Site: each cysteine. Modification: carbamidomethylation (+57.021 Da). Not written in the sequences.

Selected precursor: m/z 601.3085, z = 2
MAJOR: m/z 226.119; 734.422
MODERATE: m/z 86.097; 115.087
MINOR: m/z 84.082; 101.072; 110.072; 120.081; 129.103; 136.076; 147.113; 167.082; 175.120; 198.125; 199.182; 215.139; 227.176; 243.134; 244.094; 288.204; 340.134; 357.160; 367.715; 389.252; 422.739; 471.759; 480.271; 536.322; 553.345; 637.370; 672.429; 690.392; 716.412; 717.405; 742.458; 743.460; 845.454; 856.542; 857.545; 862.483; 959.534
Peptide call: [Gln->pyro-Glu]-QMPQPTFTLR
Certainty: secure
Alternatives: none in contention
Modifications: cyclisation to pyroglutamate on the N-terminus
Formula: C54H84N14O15S
Theoretical neutral mass: 1200.5961 Da
Intensity explained: 82%
Backbone bonds with an ion: 8 of 9
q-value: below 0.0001
Source protein: Caspase-8 (CASP8, Q14790)
Protein positions: 462-471
Protein's organism: Homo sapiens
Measured neutral mass: 1200.602 Da
Residues whose order the peaks leave open: Q1-M2
Ions assigned: y(1) at 175.12, y(2) at 288.20, y(3) at 389.25, y(4) at 536.32, y(5) at 637.37, y(6) at 734.42, y(6)^2 at 367.72, y(7) at 862.48, y(8) at 959.53, y(8)^2 at 480.27, b(3) at 340.13, y(6)-H2O at 716.41, y(7)-NH3 at 845.45, y(7)-H2O^2 at 422.74, y(8)-NH3^2 at 471.76, internal PQ-CO at 198.13, internal TL at 215.14, internal PQ at 226.12, internal MPQ at 357.16, immonium L/I at 86.10, immonium Q at 101.07, immonium F at 120.08

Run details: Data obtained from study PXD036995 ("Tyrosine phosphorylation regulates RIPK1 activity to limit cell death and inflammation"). Species of origin: Homo sapiens. The study asks how tyrosine phosphorylation of RIPK1 regulates TNF-induced cell death and inflammation. For the proteomics part, Flag-tagged human RIPK1 was overexpressed in HEK293T cells and immunoprecipitated to identify associated proteins, including candidate kinases, by LC-MS/MS of excised gel bands. Proteolysis was carried out with trypsin. The peptide ions were fragmented by HCD; the mass spectrometer was Orbitrap Fusion.